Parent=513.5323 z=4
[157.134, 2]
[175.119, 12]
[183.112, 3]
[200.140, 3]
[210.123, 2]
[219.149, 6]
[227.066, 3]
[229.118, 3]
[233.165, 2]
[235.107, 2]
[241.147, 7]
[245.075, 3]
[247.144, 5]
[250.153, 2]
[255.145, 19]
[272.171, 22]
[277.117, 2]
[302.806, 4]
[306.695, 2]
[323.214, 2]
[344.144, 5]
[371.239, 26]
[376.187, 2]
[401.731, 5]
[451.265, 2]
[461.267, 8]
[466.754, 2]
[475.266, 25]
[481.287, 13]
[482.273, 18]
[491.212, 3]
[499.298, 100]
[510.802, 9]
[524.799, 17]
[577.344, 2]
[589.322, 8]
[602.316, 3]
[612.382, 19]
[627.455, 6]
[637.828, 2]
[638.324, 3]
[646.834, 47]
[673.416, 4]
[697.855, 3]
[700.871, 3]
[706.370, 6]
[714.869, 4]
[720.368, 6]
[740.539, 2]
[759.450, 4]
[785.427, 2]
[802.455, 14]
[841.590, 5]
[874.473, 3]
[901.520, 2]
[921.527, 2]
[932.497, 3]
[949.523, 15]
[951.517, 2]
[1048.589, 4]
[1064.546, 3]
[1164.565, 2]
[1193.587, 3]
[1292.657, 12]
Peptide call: KARGFLEFVEDFIQVPR (0.99)
Molecular formula: C96H147N25O25
Calculated monoisotopic mass: 2050.1000 Da
Matched intensity: 84%
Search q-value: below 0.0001
Source protein: RNA-binding protein FXR1 (Fxr1, Q61584)
Taxon: Mus musculus
Measured neutral mass: 2050.100 Da
Order not shown by the fragments: K1-A2, R3-L6
Fragment assignments: 499.30 (y4+), 646.83 (b11++), 371.24 (y3+), 475.27 (b8++), 272.17 (y2+), 612.38 (y5+), 255.15 (y2-NH3+), 482.27 (y4-NH3+), 524.80 (b9++), 949.52 (b8+), 802.46 (b7+), 481.29 (y4-H2O+), 175.12 (y1+), 1292.66 (b11+), 589.32 (b10++), 219.15 (int FV-CO), 720.37 (b12++), 401.73 (b7++), 344.14 (int VED), 247.14 (int FV), 673.42 (b6+), 1048.59 (b9+), 759.45 (y6+), 638.32 (b11-NH3++), 245.08 (int ED), 200.14 (b2+), 183.11 (b2-NH3+), 874.47 (y7+), 491.21 (int FVED), 229.12 (int VE), 932.50 (b8-NH3+), 227.07 (int ED-H2O), 921.53 (a8+), 637.83 (b11-H2O++), 466.75 (b8-NH3++), 277.12 (int EF), 785.43 (b7-NH3+), 306.70 (y5++), 250.15 (y4++), 376.19 (int EFV)

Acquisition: The sample was prepared from Mus musculus. Sample conditions: strain: NRAS-mutated mouse melanoma cells; material: cultured melanoma cells; medium: HAM F-12 with 10% fetal bovine serum; extract: anti-ARAF immunoprecipitation, on-bead tryptic digest. Protease: trypsin. Fragmentation: HCD; instrument: Q Exactive HF-X.